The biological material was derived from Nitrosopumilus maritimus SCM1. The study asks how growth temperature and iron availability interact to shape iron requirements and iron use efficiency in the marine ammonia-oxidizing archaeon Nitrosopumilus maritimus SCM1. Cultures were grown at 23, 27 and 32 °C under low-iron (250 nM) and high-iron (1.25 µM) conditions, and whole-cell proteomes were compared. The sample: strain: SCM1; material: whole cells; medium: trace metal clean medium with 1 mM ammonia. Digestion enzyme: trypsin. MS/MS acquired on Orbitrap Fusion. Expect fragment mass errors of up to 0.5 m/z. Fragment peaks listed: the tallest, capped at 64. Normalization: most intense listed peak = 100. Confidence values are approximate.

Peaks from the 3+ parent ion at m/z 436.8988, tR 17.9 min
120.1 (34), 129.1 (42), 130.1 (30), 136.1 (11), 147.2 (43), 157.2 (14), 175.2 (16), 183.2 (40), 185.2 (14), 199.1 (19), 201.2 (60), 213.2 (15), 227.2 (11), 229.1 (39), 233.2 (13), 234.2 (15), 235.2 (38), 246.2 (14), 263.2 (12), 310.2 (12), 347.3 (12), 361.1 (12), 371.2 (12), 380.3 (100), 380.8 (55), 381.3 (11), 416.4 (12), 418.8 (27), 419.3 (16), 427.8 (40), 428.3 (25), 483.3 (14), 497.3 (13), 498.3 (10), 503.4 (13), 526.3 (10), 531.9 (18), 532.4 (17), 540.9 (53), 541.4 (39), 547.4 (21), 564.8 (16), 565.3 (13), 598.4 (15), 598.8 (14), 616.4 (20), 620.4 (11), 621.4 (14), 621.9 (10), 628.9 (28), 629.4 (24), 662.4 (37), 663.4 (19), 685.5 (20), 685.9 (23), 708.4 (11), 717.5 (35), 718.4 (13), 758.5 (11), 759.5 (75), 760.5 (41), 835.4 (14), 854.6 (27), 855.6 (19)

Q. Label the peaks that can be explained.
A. 147.2 [y1 +K]; 246.2 [y2 +V]; 503.4 [y4 +EQ]; 616.4 [y5 +L]; 717.5 [y6 +T]; 854.6 [y7 +H]; 427.8 [y7++]; 540.9 [y9++ +PE]; 361.1 [y9+++]; 598.4 [y10++ +D]; 229.1 [b2 +ID]; 347.3 [b6++]; 129.1 [y1-H2O]; 201.2 [a2]; 718.4 [y6 13C]; 855.6 [y7 13C]

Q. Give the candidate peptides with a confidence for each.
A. IDPEHTLEQVK (very strong)

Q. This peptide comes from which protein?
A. Histidine kinase (Nmar_0556, A9A239), residues 131 to 141.

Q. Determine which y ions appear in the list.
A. y1, y2, y4, y5, y6, y7, y9 and y10.

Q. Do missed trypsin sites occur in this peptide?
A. Missed sites: 0.